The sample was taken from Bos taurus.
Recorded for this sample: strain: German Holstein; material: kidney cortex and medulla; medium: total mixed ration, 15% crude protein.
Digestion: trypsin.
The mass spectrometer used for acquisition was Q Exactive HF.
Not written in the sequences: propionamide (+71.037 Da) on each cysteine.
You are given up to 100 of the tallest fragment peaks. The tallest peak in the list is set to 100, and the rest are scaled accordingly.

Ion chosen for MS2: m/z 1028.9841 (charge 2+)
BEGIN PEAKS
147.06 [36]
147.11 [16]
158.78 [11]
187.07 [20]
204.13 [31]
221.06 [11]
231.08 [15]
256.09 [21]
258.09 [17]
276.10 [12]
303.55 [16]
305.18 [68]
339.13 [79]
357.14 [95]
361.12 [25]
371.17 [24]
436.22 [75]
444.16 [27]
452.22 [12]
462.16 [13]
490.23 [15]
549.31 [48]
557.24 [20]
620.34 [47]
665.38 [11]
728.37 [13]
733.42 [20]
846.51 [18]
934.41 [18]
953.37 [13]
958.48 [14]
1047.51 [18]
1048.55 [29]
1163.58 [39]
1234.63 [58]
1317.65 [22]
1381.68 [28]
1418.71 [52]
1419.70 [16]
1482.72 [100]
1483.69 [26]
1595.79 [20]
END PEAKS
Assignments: 147.11 -> y1, 187.07 -> b2, 204.13 -> y2, 305.18 -> y3, 361.12 -> b3, 436.22 -> y4, 444.16 -> b4-H2O, 490.23 -> internal CTIT, 549.31 -> y5, 557.24 -> b5-H2O, 620.34 -> y6, 733.42 -> y7, 846.51 -> y8, 1048.55 -> y10, 1163.58 -> y11, 1234.63 -> y12, 1381.68 -> y13, 1418.71 -> y14-CH4SO, 1482.72 -> y14, 1595.79 -> y15
Proposed peptide: ADCTITM(+15.99)ADSDLLALMTGK (prob. 0.99)
Theoretical neutral mass: 2055.9527 Da
Mass error: +0.5 ppm
Intensity explained: 60%
Backbone bonds with an ion: 16 of 18
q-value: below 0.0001
Organism: Bos taurus
Precursor neutral mass: 2055.954 Da